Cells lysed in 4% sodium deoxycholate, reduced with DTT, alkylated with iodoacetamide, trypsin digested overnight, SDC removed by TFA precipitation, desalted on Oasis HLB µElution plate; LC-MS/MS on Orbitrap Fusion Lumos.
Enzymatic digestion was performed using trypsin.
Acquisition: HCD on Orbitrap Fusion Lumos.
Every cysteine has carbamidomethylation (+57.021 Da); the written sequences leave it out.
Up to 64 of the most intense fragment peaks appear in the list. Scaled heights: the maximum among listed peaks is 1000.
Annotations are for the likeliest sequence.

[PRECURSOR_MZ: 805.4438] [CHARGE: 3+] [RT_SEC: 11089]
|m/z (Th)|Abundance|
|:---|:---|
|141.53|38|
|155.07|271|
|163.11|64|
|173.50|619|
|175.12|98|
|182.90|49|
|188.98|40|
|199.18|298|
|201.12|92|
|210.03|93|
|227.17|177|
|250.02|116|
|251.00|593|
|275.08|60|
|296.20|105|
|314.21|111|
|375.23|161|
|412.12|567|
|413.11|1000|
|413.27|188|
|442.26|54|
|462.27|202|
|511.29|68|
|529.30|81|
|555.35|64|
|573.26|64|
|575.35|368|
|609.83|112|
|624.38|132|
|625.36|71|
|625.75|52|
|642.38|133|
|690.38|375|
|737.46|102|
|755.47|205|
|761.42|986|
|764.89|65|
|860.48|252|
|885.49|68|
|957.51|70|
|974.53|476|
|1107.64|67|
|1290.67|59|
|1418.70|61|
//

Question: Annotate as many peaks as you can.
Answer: y1 = 175.12 | a2 = 199.18 | int IS = 201.12 | b2 = 227.17 | b3-H2O = 296.20 | b3 = 314.21 | y3 = 375.23 | int LSQL = 442.26 | y4 = 462.27 | y5 = 575.35 | b6-NH3 = 625.36 | b6 = 642.38 | y6 = 690.38 | b7-H2O = 737.46 | b7 = 755.47 | y7 = 761.42 | y14-H2O^2 = 764.89 | y8 = 860.48 | y9-NH3 = 957.51 | y9 = 974.53 | b10-H2O = 1107.64 | y13 = 1418.70

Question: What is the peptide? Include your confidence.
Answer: IISLSQLLQEDSLNVADLSSLR
Assignment confidence: 0.99

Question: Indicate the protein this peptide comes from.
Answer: Proteasome activator complex subunit 2 (Psme2, P97372), residues 40 to 61.

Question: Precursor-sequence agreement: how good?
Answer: Calc. m/z 805.4427, error +1.3 ppm.

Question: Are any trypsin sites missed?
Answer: Zero.